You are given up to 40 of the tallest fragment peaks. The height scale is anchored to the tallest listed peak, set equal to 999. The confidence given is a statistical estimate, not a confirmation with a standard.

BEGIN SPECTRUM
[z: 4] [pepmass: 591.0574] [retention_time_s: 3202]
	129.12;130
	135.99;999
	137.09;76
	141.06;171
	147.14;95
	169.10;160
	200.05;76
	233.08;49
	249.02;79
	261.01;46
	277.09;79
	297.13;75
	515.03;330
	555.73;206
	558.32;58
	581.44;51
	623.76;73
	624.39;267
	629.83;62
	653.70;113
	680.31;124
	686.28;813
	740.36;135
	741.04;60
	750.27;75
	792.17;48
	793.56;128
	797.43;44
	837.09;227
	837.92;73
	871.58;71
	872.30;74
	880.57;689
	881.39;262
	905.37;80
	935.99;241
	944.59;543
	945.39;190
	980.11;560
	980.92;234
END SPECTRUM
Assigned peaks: y1 147.14 | y12²⁺ 750.27 | y14²⁺ 837.09 | y15²⁺ 880.57 | y16²⁺ 944.59 | y17²⁺ 980.11 | y17³⁺ 653.70 | y18³⁺ 686.28 | y1-H2O 129.12 | y12-H2O²⁺ 741.04 | b13²⁺ or y18-H2O³⁺ 680.31 | imm Y 135.99
Peptide candidates:
1) AAYPAQSSSLRPEDELERLTK (high, 99%)
Chemical formula: C101H165N29O36 | Calculated monoisotopic mass: 2360.1972 Da | Cleavages seen: 7 of 20 | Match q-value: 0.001 | Protein: LIM domain containing preferred translocation partner in lipoma L homeolog isoform X1 (lpp.L, A0A1L8GA84) | Residues: 394-414 | Taxon: Xenopus laevis | Precursor neutral mass: 2360.200 Da | Order not shown by the fragments: A1-Y3, L10-T20

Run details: Sample: Xenopus laevis. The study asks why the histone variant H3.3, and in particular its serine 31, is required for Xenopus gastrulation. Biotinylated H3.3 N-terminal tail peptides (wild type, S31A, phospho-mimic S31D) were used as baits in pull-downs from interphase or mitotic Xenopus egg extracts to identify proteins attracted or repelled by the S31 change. Sample conditions: material: egg extract; extract: biotinylated H3.3 N-terminal tail peptide pull-down, streptavidin beads. Digest: trypsin. The mass spectrometer used was Orbitrap Fusion, with HCD as the fragmentation method. Low-resolution MS/MS; allow 0.5 m/z on fragment masses.